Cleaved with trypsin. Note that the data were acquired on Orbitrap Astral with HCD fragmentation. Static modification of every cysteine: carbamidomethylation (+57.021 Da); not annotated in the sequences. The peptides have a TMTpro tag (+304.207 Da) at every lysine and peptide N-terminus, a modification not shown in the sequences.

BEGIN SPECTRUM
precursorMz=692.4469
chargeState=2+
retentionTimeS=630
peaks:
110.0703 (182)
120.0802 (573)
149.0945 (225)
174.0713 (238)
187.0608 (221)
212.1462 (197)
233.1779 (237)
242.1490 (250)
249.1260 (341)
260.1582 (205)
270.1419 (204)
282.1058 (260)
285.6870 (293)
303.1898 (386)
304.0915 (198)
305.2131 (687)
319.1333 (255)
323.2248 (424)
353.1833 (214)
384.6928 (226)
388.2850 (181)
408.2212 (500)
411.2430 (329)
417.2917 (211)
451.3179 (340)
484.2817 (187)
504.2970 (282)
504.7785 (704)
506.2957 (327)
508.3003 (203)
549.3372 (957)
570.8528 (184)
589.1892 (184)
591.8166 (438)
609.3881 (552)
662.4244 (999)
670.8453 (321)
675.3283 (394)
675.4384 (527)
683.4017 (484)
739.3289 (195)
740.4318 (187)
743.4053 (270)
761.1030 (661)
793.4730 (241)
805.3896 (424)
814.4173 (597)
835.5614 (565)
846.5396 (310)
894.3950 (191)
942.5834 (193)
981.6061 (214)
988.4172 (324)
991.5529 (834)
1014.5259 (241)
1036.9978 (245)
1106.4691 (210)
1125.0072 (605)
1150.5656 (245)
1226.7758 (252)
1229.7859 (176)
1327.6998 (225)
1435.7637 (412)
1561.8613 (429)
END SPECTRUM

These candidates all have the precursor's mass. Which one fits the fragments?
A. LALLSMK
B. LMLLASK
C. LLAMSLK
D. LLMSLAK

Chosen: B (LMLLASK).

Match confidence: 0.95
Peak labels: 662.4244 b3; 549.3372 b2; 305.2131 tag ion; 835.5614 y5; 609.3881 y3; 451.3179 y1; 846.5396 b5